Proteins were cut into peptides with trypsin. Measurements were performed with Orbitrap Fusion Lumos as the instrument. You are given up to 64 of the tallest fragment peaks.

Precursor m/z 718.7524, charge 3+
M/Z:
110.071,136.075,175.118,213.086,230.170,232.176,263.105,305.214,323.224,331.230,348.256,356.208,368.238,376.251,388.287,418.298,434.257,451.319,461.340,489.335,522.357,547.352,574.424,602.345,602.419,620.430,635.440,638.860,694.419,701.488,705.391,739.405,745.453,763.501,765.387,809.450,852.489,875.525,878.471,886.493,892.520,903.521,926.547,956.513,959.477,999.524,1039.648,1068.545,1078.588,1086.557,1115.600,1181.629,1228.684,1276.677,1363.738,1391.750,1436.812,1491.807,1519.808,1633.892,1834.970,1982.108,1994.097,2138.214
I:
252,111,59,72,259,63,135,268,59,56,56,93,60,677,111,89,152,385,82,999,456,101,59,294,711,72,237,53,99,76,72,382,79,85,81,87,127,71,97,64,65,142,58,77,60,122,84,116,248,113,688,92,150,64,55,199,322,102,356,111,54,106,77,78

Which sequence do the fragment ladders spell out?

Precursor neutral mass is 2153.235 Da (m/z 718.7524, charge state 3+).

y series, read from the C-terminus, starting from water plus a proton (19.018):
y1 451.319: +432.301 = K(+304.21)
y2 522.357: +71.038 = A
y3 635.440: +113.083 = L/I
y4 763.501: +128.061 = Q
y6 1039.648: +276.147 = a gap, perhaps L/I + Y
Last y ion to whole peptide (MH+): 1114.59 = a gap (residues unknown)

b ions read from the N-terminal end; the starting point is a proton (1.007):
b1 418.298: +417.291 = L/I with the terminal +304.21
b2 489.335: +71.037 = A
b? 903.521: +414.186 = a gap (residues unknown)
b? 1115.600: +212.079 = a gap, perhaps D + P
b? 1228.684: +113.084 = L/I
b? 1391.750: +163.066 = Y
b? 1519.808: +128.058 = Q
Spacing between the final b ion and MH+ minus water: 616.42 = a gap (residues unknown)

Putting the steps together: (+304.21)-LA[gap 414.186][gap 212.079]LYQLAK(+304.21). This is not a full sequence. I and L are not distinguished.

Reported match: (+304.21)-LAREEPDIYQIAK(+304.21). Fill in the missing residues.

414.186 Da is REE, whose residues add up to 414.186.
212.079 Da is PD, whose residues add up to 212.080.
The peptide's calculated mass is 2153.234 Da.

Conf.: secure
Ion assignments: immonium Y = 136.075 | int(PD) = 213.086 | tag ion = 305.214 | b3^2+ = 323.224 | b1 = 418.298 | y1 = 451.319 | a2 = 461.340 | b2 = 489.335 | y2 = 522.357 | y3 = 635.440 | y4 = 763.501 | a5 = 875.525 | b5-NH3 = 886.493 | b5 = 903.521 | y6 = 1039.648 | b7 = 1115.600 | b8 = 1228.684 | y9-NH3 = 1363.738 | b9 = 1391.750 | y10-H2O = 1491.807 | b10 = 1519.808